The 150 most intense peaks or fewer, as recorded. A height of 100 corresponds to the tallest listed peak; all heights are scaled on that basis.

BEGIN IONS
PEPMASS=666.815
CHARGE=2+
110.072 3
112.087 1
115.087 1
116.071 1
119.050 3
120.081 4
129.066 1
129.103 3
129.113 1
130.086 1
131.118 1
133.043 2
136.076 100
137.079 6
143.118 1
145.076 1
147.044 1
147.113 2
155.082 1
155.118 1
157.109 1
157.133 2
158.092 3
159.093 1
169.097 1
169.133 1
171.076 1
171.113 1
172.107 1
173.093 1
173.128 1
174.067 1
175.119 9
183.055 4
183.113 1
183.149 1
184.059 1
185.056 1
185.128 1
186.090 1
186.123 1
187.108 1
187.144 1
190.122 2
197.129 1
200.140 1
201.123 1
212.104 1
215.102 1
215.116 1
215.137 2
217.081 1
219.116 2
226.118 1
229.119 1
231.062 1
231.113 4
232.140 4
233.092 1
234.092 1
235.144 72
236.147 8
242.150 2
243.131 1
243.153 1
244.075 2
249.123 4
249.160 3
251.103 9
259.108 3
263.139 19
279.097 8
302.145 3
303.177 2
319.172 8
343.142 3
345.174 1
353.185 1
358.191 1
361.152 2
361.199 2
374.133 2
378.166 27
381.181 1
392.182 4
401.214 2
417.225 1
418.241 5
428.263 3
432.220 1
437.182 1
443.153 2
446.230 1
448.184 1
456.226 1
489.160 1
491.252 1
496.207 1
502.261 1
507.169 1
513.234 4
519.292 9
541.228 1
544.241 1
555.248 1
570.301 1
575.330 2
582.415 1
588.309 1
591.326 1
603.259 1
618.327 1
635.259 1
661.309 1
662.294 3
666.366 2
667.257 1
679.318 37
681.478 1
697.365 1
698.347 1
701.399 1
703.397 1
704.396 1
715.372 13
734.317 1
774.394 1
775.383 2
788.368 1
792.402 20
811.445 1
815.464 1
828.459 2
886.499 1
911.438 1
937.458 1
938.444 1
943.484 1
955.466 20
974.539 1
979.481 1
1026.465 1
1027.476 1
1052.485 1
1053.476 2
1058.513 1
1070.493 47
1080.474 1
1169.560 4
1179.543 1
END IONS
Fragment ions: {"175.12": "y1", "232.14": "y2", "319.17": "y3", "418.24": "y4", "519.29": "y5", "679.32": "y6", "792.40": "y7", "955.47": "y8", "1070.49": "y9", "1169.56": "y10", "263.14": "b2", "378.17": "b3", "541.23": "b4", "157.11": "y1-H2O", "158.09": "y1-NH3", "215.12": "y2-NH3", "302.15": "y3-NH3", "401.21": "y4-NH3", "502.26": "y5-NH3", "661.31": "y6-H2O", "662.29": "y6-NH3", "774.39": "y7-H2O", "775.38": "y7-NH3", "937.46": "y8-H2O", "938.44": "y8-NH3", "1052.49": "y9-H2O", "1053.48": "y9-NH3", "235.14": "a2", "513.23": "a4", "169.10": "internal-VS-H2O", "173.13": "internal-TV-CO", "183.11": "internal-TV-H2O", "187.11": "internal-VS", "201.12": "internal-TV", "215.10": "internal-VD", "251.10": "internal-DY-CO", "279.10": "internal-DY", "343.14": "internal-C(+57.02)TV-H2O", "345.17": "internal-TVSG", "361.15": "internal-C(+57.02)TV", "392.18": "internal-DYI", "437.18": "internal-YIC(+57.02)", "448.18": "internal-C(+57.02)TVS", "491.25": "internal-VDYI", "112.09": "immonium R-NH3", "129.11": "immonium R", "133.04": "immonium C(cam)", "136.08": "immonium Y", "137.08": "immonium Y iso1", "236.15": "a2 iso1"}
Sequence: YVDYIC(+57.02)TVSGR
Confidence: high
Modifications: carbamidomethylation on C6 | Molecular formula: C58H89N15O19S | Theoretical neutral mass: 1331.6180 Da | Matched intensity: 78% | Cleavages seen: 10 of 10 | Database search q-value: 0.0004 | Order not fixed by the main ion series: none

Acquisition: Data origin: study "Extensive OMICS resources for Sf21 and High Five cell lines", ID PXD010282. The study covers Spodoptera frugiperda and Trichoplusia ni. Recorded for this sample: strain: Sf21; material: cells; extract: tryptic peptides, high pH reversed-phase prefractionated; method: MaxQuant Andromeda peak list, HCD FTMS. The peptides come from proteins digested with trypsin. The peak lists were processed by MaxQuant, which moves fragments of known charge to their 1+ m/z.